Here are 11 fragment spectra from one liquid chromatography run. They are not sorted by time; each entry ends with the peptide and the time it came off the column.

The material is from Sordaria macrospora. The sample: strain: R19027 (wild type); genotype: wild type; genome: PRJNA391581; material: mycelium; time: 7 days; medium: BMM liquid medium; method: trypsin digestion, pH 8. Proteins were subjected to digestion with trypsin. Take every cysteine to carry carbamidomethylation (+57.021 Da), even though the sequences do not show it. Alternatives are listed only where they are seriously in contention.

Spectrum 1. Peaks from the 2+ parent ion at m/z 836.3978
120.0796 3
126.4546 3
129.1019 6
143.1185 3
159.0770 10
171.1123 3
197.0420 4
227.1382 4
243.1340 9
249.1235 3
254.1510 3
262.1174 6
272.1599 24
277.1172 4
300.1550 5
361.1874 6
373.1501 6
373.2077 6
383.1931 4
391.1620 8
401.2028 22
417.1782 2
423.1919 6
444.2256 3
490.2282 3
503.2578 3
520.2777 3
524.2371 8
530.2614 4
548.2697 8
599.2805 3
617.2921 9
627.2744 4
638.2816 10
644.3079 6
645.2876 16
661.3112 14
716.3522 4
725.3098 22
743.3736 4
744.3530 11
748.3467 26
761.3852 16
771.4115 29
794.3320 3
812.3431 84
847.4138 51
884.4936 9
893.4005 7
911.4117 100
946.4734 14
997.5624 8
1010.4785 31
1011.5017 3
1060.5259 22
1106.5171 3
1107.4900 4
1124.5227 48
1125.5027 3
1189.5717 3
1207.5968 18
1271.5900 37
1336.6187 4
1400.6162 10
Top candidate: TGLEFNVVSSNTM[+15.9949]EK
Est. probability: 99%
Close rivals: none
Assigned peaks: 120.0796 immonium F; 129.1019 y1-H2O; 143.1185 int(GL-CO); 159.0770 b2; 171.1123 int(GL); 243.1340 int(LE); 249.1235 int(EF-CO); 254.1510 b3-H2O; 262.1174 int(FN); 272.1599 b3; 277.1172 int(EF); 300.1550 int(GLE); 361.1874 int(FNV); 373.1501 int(EFN-H2O); 373.2077 a4; 383.1931 b4-H2O; 391.1620 int(EFN); 401.2028 b4; 423.1919 y3; 490.2282 int(EFNV); 520.2777 a5; 524.2371 y4; 530.2614 b5-H2O; 548.2697 b5; 638.2816 y5; 644.3079 b6-H2O; 645.2876 b6-NH3; 661.3112 y6-CH4SO; 725.3098 y6; 743.3736 b7-H2O; 744.3530 b7-NH3; 748.3467 y7-CH4SO; 761.3852 b7; 794.3320 y7-H2O; 812.3431 y7; 847.4138 y8-CH4SO; 893.4005 y8-H2O; 911.4117 y8; 1010.4785 y9; 1060.5259 y10-CH4SO; 1106.5171 y10-H2O; 1107.4900 y10-NH3; 1124.5227 y10; 1207.5968 y11-CH4SO; 1271.5900 y11
tR = 52.5 min

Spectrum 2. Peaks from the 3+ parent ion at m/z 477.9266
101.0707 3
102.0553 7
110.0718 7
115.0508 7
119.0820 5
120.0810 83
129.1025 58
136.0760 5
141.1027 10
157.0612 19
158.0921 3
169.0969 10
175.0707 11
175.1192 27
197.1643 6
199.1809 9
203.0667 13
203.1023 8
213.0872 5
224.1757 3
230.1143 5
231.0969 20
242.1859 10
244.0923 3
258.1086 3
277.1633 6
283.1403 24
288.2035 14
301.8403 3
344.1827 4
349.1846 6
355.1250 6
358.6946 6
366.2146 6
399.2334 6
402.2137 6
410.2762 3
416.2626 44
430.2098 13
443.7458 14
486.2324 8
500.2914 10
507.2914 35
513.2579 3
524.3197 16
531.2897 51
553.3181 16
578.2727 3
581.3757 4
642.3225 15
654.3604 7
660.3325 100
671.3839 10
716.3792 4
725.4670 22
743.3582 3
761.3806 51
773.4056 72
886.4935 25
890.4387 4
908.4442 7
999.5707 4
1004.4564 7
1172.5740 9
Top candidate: KLPANFTEDQLR
Est. probability: 99%
Close rivals: none
Assigned peaks: 101.0707 immonium Q; 102.0553 immonium E; 120.0810 immonium F; 141.1027 int(PA-CO); 158.0921 y1-NH3; 169.0969 int(PA); 175.1192 y1; 203.1023 int(TE-CO); 213.0872 int(TE-H2O); 224.1757 b2-H2O; 231.0969 int(TE); 242.1859 b2; 244.0923 int(DQ); 283.1403 int(PAN); 288.2035 y2; 399.2334 y3-NH3; 410.2762 b4; 416.2626 y3; 430.2098 int(PANF); 507.2914 b5-NH3; 524.3197 b5; 531.2897 y4; 642.3225 y5-H2O; 654.3604 b6-NH3; 660.3325 y5; 671.3839 b6; 716.3792 p^2; 761.3806 y6; 890.4387 y7-H2O; 908.4442 y7; 1172.5740 y10-H2O
tR = 33.6 min

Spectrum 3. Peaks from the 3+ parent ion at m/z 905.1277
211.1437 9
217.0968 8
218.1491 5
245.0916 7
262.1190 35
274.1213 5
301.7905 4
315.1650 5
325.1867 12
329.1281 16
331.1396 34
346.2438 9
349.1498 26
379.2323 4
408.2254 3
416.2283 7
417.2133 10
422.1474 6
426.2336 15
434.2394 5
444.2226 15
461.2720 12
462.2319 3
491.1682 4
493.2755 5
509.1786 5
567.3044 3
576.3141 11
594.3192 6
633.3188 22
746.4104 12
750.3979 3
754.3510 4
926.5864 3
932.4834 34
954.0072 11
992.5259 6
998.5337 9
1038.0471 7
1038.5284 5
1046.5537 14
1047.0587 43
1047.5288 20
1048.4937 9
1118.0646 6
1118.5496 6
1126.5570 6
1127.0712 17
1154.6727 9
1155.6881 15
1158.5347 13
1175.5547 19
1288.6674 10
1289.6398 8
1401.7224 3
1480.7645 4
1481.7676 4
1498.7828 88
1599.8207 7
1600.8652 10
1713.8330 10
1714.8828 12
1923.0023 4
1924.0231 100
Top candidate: FNSLCPAPLNTPLLQDWLGDDKAK
Est. probability: 99%
Close rivals: none
Assigned peaks: 211.1437 int(PL); 218.1491 y2; 245.0916 b2-NH3; 262.1190 b2; 274.1213 int(LC); 315.1650 int(NSL); 325.1867 int(PLN); 329.1281 int(CPA); 331.1396 b3-H2O; 346.2438 y3; 349.1498 b3; 379.2323 int(PAPL); 426.2336 int(PLNT); 434.2394 a4; 444.2226 b4-H2O; 461.2720 y4; 462.2319 b4; 493.2755 int(PAPLN); 594.3192 int(PAPLNT); 633.3188 y6; 746.4104 y7; 932.4834 y8; 954.0072 y17-NH3^2; 1038.0471 y19-NH3^2; 1046.5537 y19^2; 1047.5288 y9; 1118.0646 y20-NH3^2; 1126.5570 y20^2; 1158.5347 y10-NH3; 1175.5547 y10; 1288.6674 y11; 1401.7224 y12; 1480.7645 y13-H2O; 1481.7676 y13-NH3; 1498.7828 y13; 1599.8207 y14; 1924.0231 y17
tR = 88.9 min

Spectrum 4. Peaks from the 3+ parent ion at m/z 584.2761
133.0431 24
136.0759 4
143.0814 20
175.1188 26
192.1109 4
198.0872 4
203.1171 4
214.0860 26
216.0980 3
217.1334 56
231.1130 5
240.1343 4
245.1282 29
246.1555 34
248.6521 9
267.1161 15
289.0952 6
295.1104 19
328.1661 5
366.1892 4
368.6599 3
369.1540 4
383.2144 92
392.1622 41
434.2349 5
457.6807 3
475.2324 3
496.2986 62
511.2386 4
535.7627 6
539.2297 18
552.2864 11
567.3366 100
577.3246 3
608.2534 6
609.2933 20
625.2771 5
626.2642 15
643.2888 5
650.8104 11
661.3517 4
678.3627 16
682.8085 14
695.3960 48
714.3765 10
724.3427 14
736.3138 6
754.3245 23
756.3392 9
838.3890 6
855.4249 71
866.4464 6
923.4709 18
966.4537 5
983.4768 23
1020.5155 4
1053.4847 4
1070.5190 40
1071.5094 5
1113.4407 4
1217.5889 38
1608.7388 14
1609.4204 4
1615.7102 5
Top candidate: AAPFM[+15.9949]FSQCQAIHAR
Est. probability: 99%
Close rivals: none
Assigned peaks: 133.0431 immonium C(cam); 143.0814 b2; 175.1188 y1; 192.1109 y3^2; 198.0872 int(SQ-H2O); 216.0980 int(SQ); 217.1334 int(PF-CO); 240.1343 b3; 245.1282 int(PF); 246.1555 y2; 248.6521 y4^2; 267.1161 int(FM[+15.9949]-CO); 289.0952 int(QC); 295.1104 int(FM[+15.9949]); 366.1892 y3-NH3; 383.2144 y3; 392.1622 int(PFM[+15.9949]); 496.2986 y4; 535.7627 y9^2; 539.2297 int(PFM[+15.9949]F); 567.3366 y5; 609.2933 y10^2; 626.2642 int(PFM[+15.9949]FS); 650.8104 y11-CH4SO^2; 678.3627 y6-NH3; 682.8085 y11^2; 695.3960 y6; 724.3427 y12-CH4SO^2; 754.3245 int(PFM[+15.9949]FSQ); 756.3392 y12^2; 838.3890 y7-NH3; 855.4249 y7; 966.4537 y8-NH3; 983.4768 y8; 1053.4847 y9-NH3; 1070.5190 y9; 1217.5889 y10; 1608.7388 y13
tR = 39.2 min

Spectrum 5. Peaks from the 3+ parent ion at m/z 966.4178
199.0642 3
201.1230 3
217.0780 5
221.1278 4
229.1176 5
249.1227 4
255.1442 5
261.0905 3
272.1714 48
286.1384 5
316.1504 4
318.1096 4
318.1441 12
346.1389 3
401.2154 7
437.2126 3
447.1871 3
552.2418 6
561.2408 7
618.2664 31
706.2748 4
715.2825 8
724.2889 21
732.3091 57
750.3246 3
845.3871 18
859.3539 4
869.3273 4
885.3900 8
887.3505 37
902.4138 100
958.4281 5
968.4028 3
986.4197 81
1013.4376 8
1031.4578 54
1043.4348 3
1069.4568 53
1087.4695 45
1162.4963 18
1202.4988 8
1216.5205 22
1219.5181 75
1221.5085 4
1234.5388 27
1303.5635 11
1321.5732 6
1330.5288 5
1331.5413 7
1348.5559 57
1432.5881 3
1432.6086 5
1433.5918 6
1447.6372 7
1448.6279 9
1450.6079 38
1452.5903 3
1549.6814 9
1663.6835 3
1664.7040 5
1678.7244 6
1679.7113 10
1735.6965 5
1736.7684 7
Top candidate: HGLEDGDYVTFSEVEGMEGLNGCEPR
Est. probability: 99%
Close rivals: none
Assigned peaks: 201.1230 int(VT); 221.1278 int(TF-CO); 229.1176 int(EV); 249.1227 int(TF); 255.1442 y2-NH3; 261.0905 int(ME); 272.1714 y2; 286.1384 int(VEG); 316.1504 int(SEV); 318.1096 int(EGM); 401.2154 y3; 437.2126 b4; 552.2418 b5; 561.2408 y4; 618.2664 y5; 706.2748 b7-H2O; 715.2825 y6-NH3; 724.2889 b7; 732.3091 y6; 845.3871 y7; 859.3539 a8; 885.3900 y8-NH3; 887.3505 b8; 902.4138 y8; 958.4281 a9; 968.4028 b9-H2O; 986.4197 b9; 1013.4376 y9-H2O; 1031.4578 y9; 1069.4568 b10-H2O; 1087.4695 b10; 1162.4963 y10; 1202.4988 y11-NH3; 1216.5205 b11-H2O; 1219.5181 y11; 1234.5388 b11; 1303.5635 b12-H2O; 1321.5732 b12; 1331.5413 y12-NH3; 1348.5559 y12; 1432.6086 b13-H2O; 1447.6372 y13; 1450.6079 b13; 1549.6814 b14; 1678.7244 b15
tR = 69.8 min

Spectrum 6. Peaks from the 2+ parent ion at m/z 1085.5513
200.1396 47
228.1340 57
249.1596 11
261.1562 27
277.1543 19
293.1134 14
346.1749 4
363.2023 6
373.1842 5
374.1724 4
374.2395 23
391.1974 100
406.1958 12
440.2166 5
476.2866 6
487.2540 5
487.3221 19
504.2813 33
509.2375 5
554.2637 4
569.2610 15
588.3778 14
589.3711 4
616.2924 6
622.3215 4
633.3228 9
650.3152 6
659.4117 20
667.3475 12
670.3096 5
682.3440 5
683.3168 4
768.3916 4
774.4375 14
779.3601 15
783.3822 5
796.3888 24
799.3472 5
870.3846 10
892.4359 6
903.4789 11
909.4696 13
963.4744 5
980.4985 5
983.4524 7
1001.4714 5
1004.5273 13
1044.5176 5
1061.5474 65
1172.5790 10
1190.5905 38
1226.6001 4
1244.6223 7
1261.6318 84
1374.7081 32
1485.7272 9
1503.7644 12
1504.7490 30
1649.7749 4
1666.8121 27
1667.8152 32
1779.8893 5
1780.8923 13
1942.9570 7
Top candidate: NIYLYEIAEGTEDATLLNK
Est. probability: 99%
Close rivals: none
Assigned peaks: 200.1396 a2; 228.1340 b2; 249.1596 int(IY-CO); 261.1562 y2; 277.1543 int(IY); 293.1134 int(YE); 363.2023 a3; 373.1842 b3-H2O; 374.1724 b3-NH3; 374.2395 y3; 391.1974 b3; 406.1958 int(LYE); 440.2166 int(YLY); 476.2866 a4; 487.2540 b4-NH3; 487.3221 y4; 504.2813 b4; 569.2610 int(YLYE); 588.3778 y5; 622.3215 y12-H2O^2; 650.3152 b5-NH3; 659.4117 y6; 667.3475 b5; 768.3916 a6; 774.4375 y7; 779.3601 b6-NH3; 796.3888 b6; 892.4359 b7-NH3; 903.4789 y8; 909.4696 b7; 963.4744 b8-NH3; 980.4985 b8; 1004.5273 y9; 1044.5176 y10-NH3; 1061.5474 y10; 1172.5790 y11-H2O; 1190.5905 y11; 1261.6318 y12; 1374.7081 y13; 1485.7272 y14-H2O; 1503.7644 y14; 1649.7749 y15-NH3; 1666.8121 y15; 1667.8152 y15 13C; 1779.8893 y16; 1942.9570 y17
tR = 83.2 min

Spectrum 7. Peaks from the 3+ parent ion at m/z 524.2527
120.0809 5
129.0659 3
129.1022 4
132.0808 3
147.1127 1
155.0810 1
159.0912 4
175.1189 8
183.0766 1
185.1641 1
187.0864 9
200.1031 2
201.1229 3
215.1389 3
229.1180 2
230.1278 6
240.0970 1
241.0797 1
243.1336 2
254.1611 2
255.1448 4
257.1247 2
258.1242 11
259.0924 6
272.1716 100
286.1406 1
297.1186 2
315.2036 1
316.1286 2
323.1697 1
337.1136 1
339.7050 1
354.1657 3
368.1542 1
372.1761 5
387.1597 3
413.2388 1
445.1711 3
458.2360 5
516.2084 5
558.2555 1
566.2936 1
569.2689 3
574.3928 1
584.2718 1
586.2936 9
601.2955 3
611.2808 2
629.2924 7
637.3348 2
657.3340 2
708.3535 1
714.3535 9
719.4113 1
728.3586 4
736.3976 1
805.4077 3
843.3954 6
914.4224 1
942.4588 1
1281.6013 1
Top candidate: AWEELVEGAQADPR
Est. probability: 99%
Close rivals: none
Assigned peaks: 129.0659 int(GA); 159.0912 immonium W; 175.1189 y1; 200.1031 int(AQ); 201.1229 int(VE-CO); 215.1389 int(EL-CO); 229.1180 int(VE); 230.1278 a2; 241.0797 int(EE-H2O); 243.1336 int(EL); 254.1611 y2-H2O; 255.1448 y2-NH3; 257.1247 int(GAQ); 258.1242 b2; 259.0924 int(EE); 272.1716 y2; 286.1406 int(VEG); 316.1286 int(WE); 354.1657 int(EEL-H2O); 372.1761 int(EEL); 445.1711 int(WEE); 458.2360 y4; 516.2084 b4; 558.2555 int(WEEL); 569.2689 y5-NH3; 586.2936 y5; 601.2955 a5; 611.2808 b5-H2O; 629.2924 b5; 657.3340 y6; 714.3535 y7; 728.3586 b6; 843.3954 y8; 914.4224 b8; 942.4588 y9
tR = 53.7 min

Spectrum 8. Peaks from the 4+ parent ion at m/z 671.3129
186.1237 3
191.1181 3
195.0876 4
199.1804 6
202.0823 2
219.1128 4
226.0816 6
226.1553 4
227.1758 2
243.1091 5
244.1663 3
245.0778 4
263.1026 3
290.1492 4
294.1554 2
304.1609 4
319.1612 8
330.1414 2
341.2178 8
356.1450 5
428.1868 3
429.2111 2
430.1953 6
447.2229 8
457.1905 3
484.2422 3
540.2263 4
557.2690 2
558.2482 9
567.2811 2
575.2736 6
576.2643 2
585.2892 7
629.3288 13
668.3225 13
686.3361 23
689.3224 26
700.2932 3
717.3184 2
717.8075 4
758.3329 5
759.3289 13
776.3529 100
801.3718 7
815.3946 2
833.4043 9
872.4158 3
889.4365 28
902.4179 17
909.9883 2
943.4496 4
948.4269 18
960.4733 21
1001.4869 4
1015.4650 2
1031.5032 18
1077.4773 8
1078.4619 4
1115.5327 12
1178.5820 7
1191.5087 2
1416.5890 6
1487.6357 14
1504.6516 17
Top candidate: KPEETTFDENQNAFAAISNQQGDK
Est. probability: 99%
Close rivals: none
Assigned peaks: 191.1181 int(AF-CO); 202.0823 int(SN); 219.1128 int(AF); 226.1553 b2; 243.1091 int(NQ); 245.0778 int(DE); 263.1026 int(FD); 290.1492 int(AFA); 319.1612 y3; 330.1414 int(SNQ); 356.1450 int(PEE); 428.1868 int(NQNA); 429.2111 y4-H2O; 430.1953 y4-NH3; 447.2229 y4; 457.1905 int(PEET); 484.2422 b4; 557.2690 y5-H2O; 558.2482 y5-NH3; 567.2811 b5-H2O; 575.2736 y5; 585.2892 b5; 668.3225 b6-H2O; 686.3361 b6; 689.3224 y6; 717.3184 b12^2; 759.3289 y7-NH3; 776.3529 y7; 815.3946 b7-H2O; 833.4043 b7; 872.4158 y8-NH3; 889.4365 y8; 943.4496 y9-NH3; 948.4269 b8; 960.4733 y9; 1031.5032 y10; 1077.4773 b9; 1178.5820 y11; 1191.5087 b10; 1416.5890 b12-NH3; 1487.6357 b13-NH3; 1504.6516 b13
Likely interfering peptide: IINVTGDPIDER (2+), giving 227.1758 b2; 304.1609 y2; 341.2178 b3; 629.3288 y5; 801.3718 y7; 902.4179 y8; 1001.4869 y9; 1115.5327 y10
tR = 44.7 min

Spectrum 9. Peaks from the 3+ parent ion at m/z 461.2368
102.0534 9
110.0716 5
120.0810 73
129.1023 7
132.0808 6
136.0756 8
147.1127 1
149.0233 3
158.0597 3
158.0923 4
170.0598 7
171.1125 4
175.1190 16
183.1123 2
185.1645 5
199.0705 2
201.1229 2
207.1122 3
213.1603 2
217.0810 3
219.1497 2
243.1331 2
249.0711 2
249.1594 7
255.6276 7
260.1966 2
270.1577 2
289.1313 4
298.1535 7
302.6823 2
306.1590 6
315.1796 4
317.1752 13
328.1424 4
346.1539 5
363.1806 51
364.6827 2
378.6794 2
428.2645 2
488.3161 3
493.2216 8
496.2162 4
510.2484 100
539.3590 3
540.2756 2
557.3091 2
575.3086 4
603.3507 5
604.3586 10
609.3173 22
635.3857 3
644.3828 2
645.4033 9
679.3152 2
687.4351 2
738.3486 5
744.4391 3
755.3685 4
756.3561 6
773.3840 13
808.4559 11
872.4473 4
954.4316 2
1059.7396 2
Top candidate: WKIESEVFGMR
Est. probability: 99%
Close rivals: none
Assigned peaks: 102.0534 immonium E; 120.0810 immonium F; 158.0923 b2^2; 175.1190 y1; 199.0705 int(ES-H2O); 217.0810 int(ES); 243.1331 int(IE); 255.6276 y4^2; 289.1313 y2-NH3; 298.1535 b2-NH3; 306.1590 y2; 315.1796 b2; 346.1539 y3-NH3; 363.1806 y3; 378.6794 b6-NH3^2; 428.2645 b3; 493.2216 y4-NH3; 510.2484 y4; 540.2756 b4-NH3; 557.3091 b4; 609.3173 y5; 755.3685 b6-H2O; 756.3561 b6-NH3; 773.3840 b6; 872.4473 b7; 954.4316 y8
tR = 52.8 min

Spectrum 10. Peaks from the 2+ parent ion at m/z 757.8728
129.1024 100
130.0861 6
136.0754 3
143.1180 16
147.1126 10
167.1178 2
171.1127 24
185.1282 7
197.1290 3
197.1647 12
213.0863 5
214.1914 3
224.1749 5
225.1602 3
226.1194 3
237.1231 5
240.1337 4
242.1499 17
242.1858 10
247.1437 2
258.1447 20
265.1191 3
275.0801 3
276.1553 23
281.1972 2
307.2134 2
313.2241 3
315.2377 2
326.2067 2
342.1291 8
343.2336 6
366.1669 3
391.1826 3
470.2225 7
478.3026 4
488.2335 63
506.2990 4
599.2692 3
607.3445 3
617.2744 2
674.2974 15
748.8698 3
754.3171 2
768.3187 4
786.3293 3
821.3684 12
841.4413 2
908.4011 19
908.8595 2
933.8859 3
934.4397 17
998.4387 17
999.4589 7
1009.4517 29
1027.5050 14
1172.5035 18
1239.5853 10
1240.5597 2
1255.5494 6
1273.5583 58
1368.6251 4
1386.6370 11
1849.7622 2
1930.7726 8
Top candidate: KITYTSFGEPDEK
Est. probability: 99%
Close rivals: none
Assigned peaks: 129.1024 y1-H2O; 130.0861 y1-NH3; 136.0754 immonium Y; 147.1126 y1; 213.0863 int(PD); 214.1914 a2; 224.1749 b2-H2O; 225.1602 b2-NH3; 237.1231 int(TY-CO); 242.1858 b2; 258.1447 y2-H2O; 265.1191 int(TY); 276.1553 y2; 315.2377 a3; 326.2067 b3-NH3; 342.1291 int(EPD); 343.2336 b3; 366.1669 int(TYT); 391.1826 y3; 470.2225 y4-H2O; 478.3026 a4; 488.2335 y4; 506.2990 b4; 599.2692 y5-H2O; 607.3445 b5; 617.2744 y5; 674.2974 y6; 748.8698 p-H2O^2; 821.3684 y7; 841.4413 b7; 908.4011 y8; 1009.4517 y9; 1027.5050 b9; 1172.5035 y10; 1239.5853 b11; 1255.5494 y11-H2O; 1273.5583 y11; 1368.6251 b12; 1386.6370 y12
Likely interfering peptide: VAAVNCDDDANKPFCGSM[+15.9949]GVK (3+), giving 171.1127 b2; 242.1499 b3; 754.3171 y7; 998.4387 y9; 1930.7726 y17
tR = 27.2 min

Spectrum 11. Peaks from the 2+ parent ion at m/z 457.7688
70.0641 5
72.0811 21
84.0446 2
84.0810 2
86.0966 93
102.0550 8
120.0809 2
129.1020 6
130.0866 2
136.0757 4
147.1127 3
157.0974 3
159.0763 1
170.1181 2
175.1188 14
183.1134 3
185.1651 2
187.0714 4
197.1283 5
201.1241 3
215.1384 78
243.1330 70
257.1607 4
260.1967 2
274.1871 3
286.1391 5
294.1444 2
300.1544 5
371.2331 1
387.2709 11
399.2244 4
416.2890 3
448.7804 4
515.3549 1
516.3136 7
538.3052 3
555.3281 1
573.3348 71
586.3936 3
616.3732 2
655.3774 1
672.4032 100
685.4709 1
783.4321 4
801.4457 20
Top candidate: LEVGEIVR
Est. probability: 99%
Close rivals: none
Assigned peaks: 72.0811 immonium V; 84.0446 immonium E-H2O; 86.0966 immonium L/I; 102.0550 immonium E; 129.1020 int(VG-CO); 157.0974 int(VG); 159.0763 int(GE-CO); 175.1188 y1; 187.0714 int(GE); 215.1384 a2; 243.1330 b2; 257.1607 y2-NH3; 274.1871 y2; 286.1391 int(EVG); 300.1544 int(GEI); 387.2709 y3; 399.2244 b4; 516.3136 y4; 555.3281 y5-H2O; 573.3348 y5; 655.3774 y6-NH3; 672.4032 y6; 783.4321 y7-H2O; 801.4457 y7
tR = 38.6 min